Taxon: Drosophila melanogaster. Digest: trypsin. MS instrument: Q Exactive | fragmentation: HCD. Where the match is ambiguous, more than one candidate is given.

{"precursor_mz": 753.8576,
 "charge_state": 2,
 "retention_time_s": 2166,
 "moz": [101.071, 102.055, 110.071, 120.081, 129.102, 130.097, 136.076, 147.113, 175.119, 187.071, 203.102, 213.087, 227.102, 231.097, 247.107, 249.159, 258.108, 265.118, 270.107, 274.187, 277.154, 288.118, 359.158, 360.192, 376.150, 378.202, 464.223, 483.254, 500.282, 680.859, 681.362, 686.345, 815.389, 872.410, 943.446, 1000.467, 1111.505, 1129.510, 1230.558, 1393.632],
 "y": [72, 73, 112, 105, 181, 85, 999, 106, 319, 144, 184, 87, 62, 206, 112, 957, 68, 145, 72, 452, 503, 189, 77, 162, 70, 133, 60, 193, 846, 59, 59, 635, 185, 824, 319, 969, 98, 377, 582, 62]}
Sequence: IYTEGAGEGEPEVR
Probability: 99%
Not ruled out: -
Calculated mass: 1505.6998 Da; Cleavages seen: 11 of 13; Source protein: Filamin-A (cher, Q9VEN1); Protein positions: 478-491; Neutral mass: 1505.701 Da; Order taken from the database: G9-E10, P11-E12
Matched peaks: 175.119 = y1+, 274.187 = y2+, 500.282 = y4+, 686.345 = y6+, 815.389 = y7+, 872.410 = y8+, 943.446 = y9+, 1000.467 = y10+, 1129.510 = y11+, 1230.558 = y12+, 1393.632 = y13+, 277.154 = b2+, 378.202 = b3+, 483.254 = y4-NH3+, 1111.505 = y11-H2O+, 360.192 = b3-H2O+, 249.159 = a2+, 187.071 = internal-EG, 203.102 = internal-TE-CO, 213.087 = internal-TE-H2O, 227.102 = internal-EP, 231.097 = internal-TE, 247.107 = internal-YT-H2O, 258.108 = internal-EGA, 265.118 = internal-YT, 270.107 = internal-TEG-H2O, 288.118 = internal-TEG, 359.158 = internal-TEGA, 102.055 = imm. E, 136.076 = imm. Y